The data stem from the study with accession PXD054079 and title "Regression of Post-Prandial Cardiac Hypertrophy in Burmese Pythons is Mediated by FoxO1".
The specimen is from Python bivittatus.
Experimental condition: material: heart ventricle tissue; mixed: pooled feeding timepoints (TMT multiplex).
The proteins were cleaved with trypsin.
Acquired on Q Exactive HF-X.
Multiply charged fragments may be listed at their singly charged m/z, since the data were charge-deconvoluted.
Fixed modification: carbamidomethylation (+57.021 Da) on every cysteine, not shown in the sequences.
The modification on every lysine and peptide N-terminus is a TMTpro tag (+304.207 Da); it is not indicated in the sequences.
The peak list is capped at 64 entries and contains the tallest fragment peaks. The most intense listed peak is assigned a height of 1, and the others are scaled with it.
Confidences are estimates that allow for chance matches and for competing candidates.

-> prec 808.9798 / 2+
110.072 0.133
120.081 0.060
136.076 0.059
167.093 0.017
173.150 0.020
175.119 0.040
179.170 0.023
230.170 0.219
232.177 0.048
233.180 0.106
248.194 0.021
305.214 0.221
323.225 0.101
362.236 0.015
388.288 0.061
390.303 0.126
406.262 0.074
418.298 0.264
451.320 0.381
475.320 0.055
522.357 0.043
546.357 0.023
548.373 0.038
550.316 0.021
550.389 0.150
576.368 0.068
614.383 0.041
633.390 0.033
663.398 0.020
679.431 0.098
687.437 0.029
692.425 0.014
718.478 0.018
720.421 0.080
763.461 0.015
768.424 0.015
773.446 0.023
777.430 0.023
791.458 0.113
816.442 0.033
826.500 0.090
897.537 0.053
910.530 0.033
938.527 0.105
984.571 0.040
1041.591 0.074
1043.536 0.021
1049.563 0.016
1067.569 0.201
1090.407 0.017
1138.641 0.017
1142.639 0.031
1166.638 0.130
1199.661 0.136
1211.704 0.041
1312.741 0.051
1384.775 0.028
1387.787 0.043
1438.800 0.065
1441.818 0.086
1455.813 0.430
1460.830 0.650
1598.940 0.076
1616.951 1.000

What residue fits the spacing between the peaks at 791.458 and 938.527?
Peak-to-peak difference 147.069; matches phenylalanine (F), residue mass 147.068.

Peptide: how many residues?
Peptide length = 10 residues.

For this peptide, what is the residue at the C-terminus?
K = lysine.

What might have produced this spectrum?
- LGTGSAFEVK 99%

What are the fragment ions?
precursor = 1616.951, y(1) = 451.320, b(1) = 418.298, intact tag = 305.214, b(8) = 1067.569, y(2) = 550.389, y(9) = 1199.661, b(9) = 1166.638, a(1) = 390.303, b(6) = 791.458, b(7) = 938.527, y(3) = 679.431, y(4) = 826.500, b(5) = 720.421, y(7) = 1041.591, b(3) = 576.368, imm(F) = 120.081, b(2) = 475.320, y(5) = 897.537, y(6) = 984.571, a(3) = 548.373, b(4) = 633.390, a(7) = 910.530, y(8) = 1142.639, b(6)-H2O = 773.446, a(9) = 1138.641, b(8)-H2O = 1049.563, a(6) = 763.461, a(5) = 692.425

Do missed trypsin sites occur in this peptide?
No.

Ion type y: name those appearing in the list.
y1, y2, y3, y4, y5, y6, y7, y8 and y9.

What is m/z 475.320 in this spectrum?
The ion b(2) accounts for m/z 475.320: the first 2 residues (LG), charge 1+.